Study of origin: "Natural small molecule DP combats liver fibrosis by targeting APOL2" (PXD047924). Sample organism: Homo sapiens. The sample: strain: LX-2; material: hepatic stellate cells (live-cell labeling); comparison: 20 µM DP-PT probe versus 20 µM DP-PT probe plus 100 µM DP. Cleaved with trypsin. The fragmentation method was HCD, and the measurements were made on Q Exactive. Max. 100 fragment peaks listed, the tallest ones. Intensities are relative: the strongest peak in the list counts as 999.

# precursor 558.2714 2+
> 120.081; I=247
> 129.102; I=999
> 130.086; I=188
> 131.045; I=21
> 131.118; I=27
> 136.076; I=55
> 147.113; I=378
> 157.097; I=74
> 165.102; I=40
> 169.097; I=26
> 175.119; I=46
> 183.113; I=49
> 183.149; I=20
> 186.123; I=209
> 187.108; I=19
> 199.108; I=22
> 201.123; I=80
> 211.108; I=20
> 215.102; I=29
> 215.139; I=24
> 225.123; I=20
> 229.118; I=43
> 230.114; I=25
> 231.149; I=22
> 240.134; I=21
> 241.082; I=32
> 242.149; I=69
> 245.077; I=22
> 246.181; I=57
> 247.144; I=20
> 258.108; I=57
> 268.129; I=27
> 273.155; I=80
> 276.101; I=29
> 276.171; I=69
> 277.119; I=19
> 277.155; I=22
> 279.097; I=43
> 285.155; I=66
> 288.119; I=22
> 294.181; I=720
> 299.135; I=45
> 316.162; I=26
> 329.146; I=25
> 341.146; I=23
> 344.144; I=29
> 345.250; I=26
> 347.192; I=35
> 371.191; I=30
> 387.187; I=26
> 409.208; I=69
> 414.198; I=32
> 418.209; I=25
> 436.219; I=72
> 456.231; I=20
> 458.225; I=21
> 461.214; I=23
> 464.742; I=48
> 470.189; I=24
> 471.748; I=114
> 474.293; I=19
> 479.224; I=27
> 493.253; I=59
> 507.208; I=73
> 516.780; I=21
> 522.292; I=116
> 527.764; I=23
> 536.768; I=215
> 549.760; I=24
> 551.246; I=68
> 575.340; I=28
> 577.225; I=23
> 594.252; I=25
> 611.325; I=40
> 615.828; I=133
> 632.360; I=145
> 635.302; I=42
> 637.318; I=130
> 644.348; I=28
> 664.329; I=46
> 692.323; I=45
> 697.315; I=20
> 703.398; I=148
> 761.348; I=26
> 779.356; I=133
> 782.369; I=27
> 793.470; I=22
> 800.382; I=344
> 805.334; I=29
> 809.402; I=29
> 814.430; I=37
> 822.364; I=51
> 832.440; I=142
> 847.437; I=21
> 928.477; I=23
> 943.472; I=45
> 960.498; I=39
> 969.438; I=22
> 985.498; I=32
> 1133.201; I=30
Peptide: (+43.01)-SGKYDLDFK (confidence 0.90)
Formula: C50H74N12O17
Calculated monoisotopic mass: 1114.5295 Da
Intensity explained: 54%
Bonds covered: 8 of 8
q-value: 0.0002
Protein match: Alpha-enolase (ENO1, P06733)
Protein positions: 254-262
Species: Homo sapiens
Residues whose order the peaks leave open: none
Peak annotations:
mz,ion
120.081,imm. F
129.102,y(1)-H2O
130.086,y(1)-NH3
131.045,b(1)
136.076,imm. Y
147.113,y(1)
276.171,y(2)-H2O
277.155,y(2)-NH3
294.181,y(2)
299.135,b(3)-NH3
316.162,b(3)
344.144,internal DLD
409.208,y(3)
456.231,y(7)-NH3^2+
461.214,b(4)-H2O
464.742,y(7)^2+
479.224,b(4)
493.253,y(8)^2+
507.208,internal YDLD
522.292,y(4)
549.760,parent-NH3^2+
577.225,b(5)-NH3
594.252,b(5)
637.318,y(5)
782.369,y(6)-H2O
800.382,y(6)
805.334,b(7)-NH3
822.364,b(7)
928.477,y(7)
969.438,b(8)
985.498,y(8)